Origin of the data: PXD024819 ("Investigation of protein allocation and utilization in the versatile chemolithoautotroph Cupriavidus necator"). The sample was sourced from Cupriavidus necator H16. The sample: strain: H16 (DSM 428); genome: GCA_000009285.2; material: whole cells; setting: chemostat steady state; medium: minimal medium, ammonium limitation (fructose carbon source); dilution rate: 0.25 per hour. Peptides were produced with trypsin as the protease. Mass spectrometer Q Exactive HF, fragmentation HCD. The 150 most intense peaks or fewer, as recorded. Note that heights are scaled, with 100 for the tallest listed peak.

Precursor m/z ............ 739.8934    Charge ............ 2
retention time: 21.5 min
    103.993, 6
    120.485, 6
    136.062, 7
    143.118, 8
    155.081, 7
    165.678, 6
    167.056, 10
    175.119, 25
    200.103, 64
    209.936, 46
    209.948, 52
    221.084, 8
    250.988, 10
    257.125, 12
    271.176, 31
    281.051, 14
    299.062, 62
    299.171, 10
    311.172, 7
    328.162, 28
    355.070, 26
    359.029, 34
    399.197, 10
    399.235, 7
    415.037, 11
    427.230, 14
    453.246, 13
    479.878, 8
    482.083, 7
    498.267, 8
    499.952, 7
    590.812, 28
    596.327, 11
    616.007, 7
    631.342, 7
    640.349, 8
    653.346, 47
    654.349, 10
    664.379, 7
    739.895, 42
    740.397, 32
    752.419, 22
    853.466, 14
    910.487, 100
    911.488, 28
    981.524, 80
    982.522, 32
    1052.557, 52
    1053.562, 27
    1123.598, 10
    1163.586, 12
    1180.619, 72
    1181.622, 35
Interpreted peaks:
* 175.119 = y1
* 596.327 = y6
* 653.346 = y7
* 752.419 = y8
* 853.466 = y9
* 910.487 = y10
* 981.524 = y11
* 1052.557 = y12
* 1123.598 = y13
* 1180.619 = y14
* 590.812 = y14^2
* 640.349 = y15^2
* 200.103 = b3
* 299.171 = b4
* 427.230 = b6
* 498.267 = b7
* 1163.586 = y14-NH3
* 631.342 = y15-H2O^2
* 271.176 = a4
* 399.235 = a6
* 739.895 = precursor^2
* 654.349 = y7+i
* 740.397 = precursor^2+i
* 911.488 = y10+i
* 982.522 = y11+i
* 1053.562 = y12+i
* 1181.622 = y14+i
Call: GAAVGAAAGTVGGGVAHR, 99%
Molecular formula: C61H103N23O20
Mass error: -1.8 ppm
Explained intensity: 66%
Precursor neutral mass: 1477.772 Da